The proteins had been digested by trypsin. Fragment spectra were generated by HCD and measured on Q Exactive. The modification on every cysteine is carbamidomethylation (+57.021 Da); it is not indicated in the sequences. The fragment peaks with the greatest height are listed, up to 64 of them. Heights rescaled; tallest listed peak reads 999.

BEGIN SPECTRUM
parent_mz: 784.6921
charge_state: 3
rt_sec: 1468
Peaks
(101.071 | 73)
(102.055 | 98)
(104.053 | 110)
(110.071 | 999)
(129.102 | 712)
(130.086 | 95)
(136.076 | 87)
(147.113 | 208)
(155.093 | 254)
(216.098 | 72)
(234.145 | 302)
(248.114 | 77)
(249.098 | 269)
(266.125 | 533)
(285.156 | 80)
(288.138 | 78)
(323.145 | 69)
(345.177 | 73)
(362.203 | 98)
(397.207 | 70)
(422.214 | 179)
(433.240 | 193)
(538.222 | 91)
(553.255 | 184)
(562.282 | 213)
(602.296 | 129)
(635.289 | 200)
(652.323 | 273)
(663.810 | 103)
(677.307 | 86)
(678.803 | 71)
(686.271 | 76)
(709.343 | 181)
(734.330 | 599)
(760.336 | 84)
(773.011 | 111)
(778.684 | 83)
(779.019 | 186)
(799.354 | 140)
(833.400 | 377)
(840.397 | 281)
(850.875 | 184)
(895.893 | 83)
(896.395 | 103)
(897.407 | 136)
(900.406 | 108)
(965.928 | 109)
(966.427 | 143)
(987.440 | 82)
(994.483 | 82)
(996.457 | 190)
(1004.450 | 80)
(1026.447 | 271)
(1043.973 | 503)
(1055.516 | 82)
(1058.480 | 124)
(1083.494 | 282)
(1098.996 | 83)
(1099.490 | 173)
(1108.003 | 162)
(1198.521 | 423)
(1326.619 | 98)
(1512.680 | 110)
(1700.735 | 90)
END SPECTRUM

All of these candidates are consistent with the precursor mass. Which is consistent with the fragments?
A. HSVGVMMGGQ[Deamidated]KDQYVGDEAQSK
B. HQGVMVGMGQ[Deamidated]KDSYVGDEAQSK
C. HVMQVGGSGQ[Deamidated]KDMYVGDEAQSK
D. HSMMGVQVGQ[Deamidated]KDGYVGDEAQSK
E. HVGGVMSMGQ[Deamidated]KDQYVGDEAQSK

B, peptide HQGVMVGMGQ[Deamidated]KDSYVGDEAQSK.

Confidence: confident
Annotated peaks: 101.071 imm. Q; 102.055 imm. E; 104.053 imm. M; 110.071 imm. H; 129.102 y1-H2O+; 130.086 y1-NH3+; 136.076 imm. Y; 147.113 y1+; 216.098 QS internal; 234.145 y2+; 248.114 b2-H2O+; 249.098 b2-NH3+; 266.125 b2+; 285.156 QGV internal; 288.138 GVM internal; 323.145 b3+; 345.177 y3-NH3+; 362.203 y3+; 422.214 b4+; 433.240 y4+; 553.255 b5+; 562.282 y5+; 635.289 b12++; 652.323 b6+; 663.810 y12++; 677.307 y6+; 678.803 b13++; 709.343 b7+; 734.330 y7+; 760.336 b14++; 778.684 prec-H2O+++; 779.019 prec-NH3+++; 833.400 y8+; 850.875 y16++; 895.893 b17++; 896.395 b17++ isotope; 897.407 b9+; 900.406 y17++; 965.928 y18++; 966.427 y18++ isotope; 996.457 y9+; 1026.447 b10+; 1043.973 y20++; 1083.494 y10+; 1098.996 y21-H2O++; 1099.490 y21-NH3++; 1108.003 y21++; 1198.521 y11+; 1326.619 y12+; 1512.680 y14+; 1700.735 y16+